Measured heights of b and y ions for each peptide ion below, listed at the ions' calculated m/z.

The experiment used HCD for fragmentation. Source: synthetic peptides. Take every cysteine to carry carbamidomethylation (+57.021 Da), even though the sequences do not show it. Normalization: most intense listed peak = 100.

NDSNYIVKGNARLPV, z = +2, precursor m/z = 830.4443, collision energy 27
- 215.1390; 53 "y2"
- 230.0771; 17 "b2"
- 328.2231; 21 "y3"
- 594.2155; 48 "b5"
- 666.8364; 22 "b12^2"
- 707.2995; 24 "b6"
- 715.9094; 61 "y13^2"
- 723.3784; 60 "b13^2"
- 726.4257; 98 "y7"
- 806.3679; 19 "b7"
- 854.5207; 100 "y8"
- 953.5891; 86 "y9"
- 1066.6731; 41 "y10"

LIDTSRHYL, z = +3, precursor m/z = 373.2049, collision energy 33
- 132.1019; 17 "y1"
- 227.1754; 4 "b2"
- 295.1652; 24 "y2"
- 388.7061; 17 "y6^2"
- 432.2242; 16 "y3"
- 446.2196; 30 "y7^2"
- 502.7616; 7 "y8^2"
- 588.3253; 8 "y4"
- 675.3573; 36 "y5"
- 686.3832; 3 "b6"
- 776.4050; 59 "y6"
- 891.4319; 100 "y7"

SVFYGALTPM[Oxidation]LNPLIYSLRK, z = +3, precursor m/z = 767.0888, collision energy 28
- 147.1128; 6 "y1"
- 187.1077; 28 "b2"
- 334.1761; 37 "b3"
- 625.2980; 6 "b6"
- 666.3933; 12 "y5"
- 730.9183; 100 "y12^2"
- 779.4774; 8 "y6"
- 781.4421; 58 "y13^2"
- 837.9842; 23 "y14^2"
- 873.5027; 14 "y15^2"
- 902.0135; 68 "y16^2"
- 983.5452; 38 "y17^2"
- 989.6143; 18 "y8"
- 1057.0793; 21 "y18^2"

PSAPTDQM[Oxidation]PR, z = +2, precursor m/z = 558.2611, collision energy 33
- 175.1190; 6 "y1"
- 185.0921; 30 "b2"
- 256.1292; 29 "b3"
- 272.1717; 10 "y2"
- 430.7002; 62 "y7^2"
- 466.2187; 16 "y8^2"
- 547.2657; 15 "y4"
- 662.2927; 12 "y5"
- 763.3403; 14 "y6"
- 860.3931; 100 "y7"
- 931.4302; 21 "y8"
- 1018.4622; 32 "y9"